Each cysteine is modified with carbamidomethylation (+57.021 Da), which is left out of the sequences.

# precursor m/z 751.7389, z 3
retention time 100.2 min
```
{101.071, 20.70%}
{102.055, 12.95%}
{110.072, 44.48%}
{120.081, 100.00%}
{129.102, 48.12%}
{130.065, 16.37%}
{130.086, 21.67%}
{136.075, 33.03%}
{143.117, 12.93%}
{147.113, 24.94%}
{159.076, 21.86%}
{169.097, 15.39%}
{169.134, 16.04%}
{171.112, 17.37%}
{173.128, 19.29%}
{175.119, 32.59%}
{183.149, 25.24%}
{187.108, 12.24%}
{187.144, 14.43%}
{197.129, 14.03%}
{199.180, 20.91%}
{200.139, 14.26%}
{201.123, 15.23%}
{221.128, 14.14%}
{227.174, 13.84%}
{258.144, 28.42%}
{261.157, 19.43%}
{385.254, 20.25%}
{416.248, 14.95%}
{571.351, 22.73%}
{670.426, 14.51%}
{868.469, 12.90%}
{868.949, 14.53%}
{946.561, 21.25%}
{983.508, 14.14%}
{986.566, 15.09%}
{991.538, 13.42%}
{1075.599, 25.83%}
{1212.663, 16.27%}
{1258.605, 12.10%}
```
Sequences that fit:
  TGVFLASAFFHEYLVSVPLR | high, 99%
PTMs: none
Elemental formula: C109H161N25O27
Mass error: -2.0 ppm
Explained intensity: 57%
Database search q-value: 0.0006
Protein: Diacylglycerol O-acyltransferase 1 (DGAT1, O75907)
Location: 405-424
Observed mass: 2252.195 Da
Fragment annotation:
- y1, 175.119
- y3, 385.254
- y5, 571.351
- y6, 670.426
- y8, 946.561
- y9, 1075.599
- y10, 1212.663
- y15²⁺, 868.469
- b2, 159.076
- b3, 258.144
- b18²⁺, 983.508
- int VS-H2O, 169.097
- int VP-CO, 169.134
- int VS, 187.108
- int VP, 197.129
- int FL, 261.157
- imm. E, 102.055
- imm. H, 110.072
- imm. F, 120.081
- imm. Y, 136.075

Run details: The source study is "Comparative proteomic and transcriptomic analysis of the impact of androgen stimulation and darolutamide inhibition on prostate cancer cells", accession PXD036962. The specimen is from Homo sapiens. The sample: strain: VCaP; material: prostate cancer cell line. Proteins were cut into peptides with trypsin. Instrument used: Q Exactive Plus. Fragmentation used: HCD.